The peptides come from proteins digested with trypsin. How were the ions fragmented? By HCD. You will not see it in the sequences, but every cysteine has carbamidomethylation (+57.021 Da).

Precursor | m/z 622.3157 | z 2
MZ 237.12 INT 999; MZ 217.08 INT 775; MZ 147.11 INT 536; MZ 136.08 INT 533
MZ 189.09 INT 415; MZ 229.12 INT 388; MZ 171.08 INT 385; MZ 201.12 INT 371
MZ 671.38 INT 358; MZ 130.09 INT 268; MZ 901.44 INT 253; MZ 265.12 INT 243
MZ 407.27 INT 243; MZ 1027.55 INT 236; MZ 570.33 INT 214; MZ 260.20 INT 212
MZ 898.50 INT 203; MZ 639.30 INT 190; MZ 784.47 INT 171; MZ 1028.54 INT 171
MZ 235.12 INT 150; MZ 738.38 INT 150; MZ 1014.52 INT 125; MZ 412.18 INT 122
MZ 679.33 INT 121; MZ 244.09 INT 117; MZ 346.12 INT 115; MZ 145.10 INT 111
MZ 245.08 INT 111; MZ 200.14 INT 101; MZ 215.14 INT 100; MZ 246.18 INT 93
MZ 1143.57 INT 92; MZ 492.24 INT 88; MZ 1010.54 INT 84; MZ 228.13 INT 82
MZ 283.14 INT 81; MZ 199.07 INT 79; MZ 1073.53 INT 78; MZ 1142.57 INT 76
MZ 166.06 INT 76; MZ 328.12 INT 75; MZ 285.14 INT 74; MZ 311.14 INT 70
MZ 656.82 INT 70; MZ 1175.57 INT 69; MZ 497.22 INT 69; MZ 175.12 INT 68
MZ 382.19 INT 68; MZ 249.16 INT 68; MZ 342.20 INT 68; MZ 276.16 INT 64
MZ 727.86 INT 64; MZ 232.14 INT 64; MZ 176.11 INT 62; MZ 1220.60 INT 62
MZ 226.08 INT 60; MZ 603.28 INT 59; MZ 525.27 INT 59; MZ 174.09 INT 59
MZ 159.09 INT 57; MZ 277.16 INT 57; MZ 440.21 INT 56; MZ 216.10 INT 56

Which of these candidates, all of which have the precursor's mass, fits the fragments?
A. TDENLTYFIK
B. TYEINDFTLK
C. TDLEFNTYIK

A

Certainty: secure, 99%
Identified fragments: internal TY-CO at 237.12; b2 at 217.08; y1 at 147.11; immonium Y at 136.08; a2 at 189.09; y5 at 671.38; y1-NH3 at 130.09; internal TY at 265.12; y3 at 407.27; y8 at 1027.55; y4 at 570.33; y2 at 260.20; y7 at 898.50; y6 at 784.47; internal EN at 244.09; b3 at 346.12; internal DE at 245.08; internal NL-CO at 200.14; internal LT at 215.14; y9 isotope at 1143.57; internal NL at 228.13; internal YF-CO at 283.14; b2-H2O at 199.07; y9 at 1142.57; b3-H2O at 328.12; internal YF at 311.14; internal EN-H2O at 226.08; internal LTYF at 525.27; internal EN-CO at 216.10